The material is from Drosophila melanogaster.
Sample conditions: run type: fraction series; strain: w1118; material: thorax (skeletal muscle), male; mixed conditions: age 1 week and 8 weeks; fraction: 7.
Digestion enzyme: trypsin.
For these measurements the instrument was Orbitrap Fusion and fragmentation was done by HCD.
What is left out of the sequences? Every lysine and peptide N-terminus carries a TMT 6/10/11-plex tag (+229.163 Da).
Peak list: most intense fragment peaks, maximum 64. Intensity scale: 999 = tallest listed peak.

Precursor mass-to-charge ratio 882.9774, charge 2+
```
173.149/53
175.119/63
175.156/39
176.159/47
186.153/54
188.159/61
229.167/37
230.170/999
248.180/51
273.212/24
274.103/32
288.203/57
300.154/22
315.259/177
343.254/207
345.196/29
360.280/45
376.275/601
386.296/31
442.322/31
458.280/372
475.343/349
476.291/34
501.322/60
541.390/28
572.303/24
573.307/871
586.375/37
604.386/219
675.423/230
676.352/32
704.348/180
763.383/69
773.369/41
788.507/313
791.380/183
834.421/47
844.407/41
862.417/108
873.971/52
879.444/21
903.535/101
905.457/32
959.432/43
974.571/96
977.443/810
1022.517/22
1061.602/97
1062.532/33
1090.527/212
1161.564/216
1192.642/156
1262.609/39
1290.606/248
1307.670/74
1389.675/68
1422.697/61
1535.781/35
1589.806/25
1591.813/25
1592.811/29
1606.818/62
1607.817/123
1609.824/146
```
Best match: LDDMSADLAEVK (99%)
Chemical formula: C70[13C]8H131N15[15N]2O26S
Monoisotopic mass: 1763.9381 Da
Backbone bonds with an ion: 11 of 11
Protein: ATP-binding cassette sub-family F member 2 (Dmel\CG9281, Q9VXR5)
Neutral mass: 1763.940 Da
Stretches of unproven order: none
What each peak is: 230.170 (intact tag), 274.103 (internal SAD), 300.154 (internal ADL), 315.259 (a1), 343.254 (b1), 376.275 (y1), 458.280 (b2), 475.343 (y2), 573.307 (b3), 586.375 (y3-H2O), 604.386 (y3), 675.423 (y4), 676.352 (a4), 704.348 (b4), 763.383 (a5), 773.369 (b5-H2O), 788.507 (y5), 791.380 (b5), 834.421 (a6), 844.407 (b6-H2O), 862.417 (b6), 873.971 (precursor-H2O²⁺), 903.535 (y6), 959.432 (b7-H2O), 974.571 (y7), 977.443 (b7), 1061.602 (y8), 1062.532 (a8), 1090.527 (b8), 1161.564 (b9), 1192.642 (y9), 1262.609 (a10), 1290.606 (b10), 1307.670 (y10), 1389.675 (b11), 1422.697 (y11)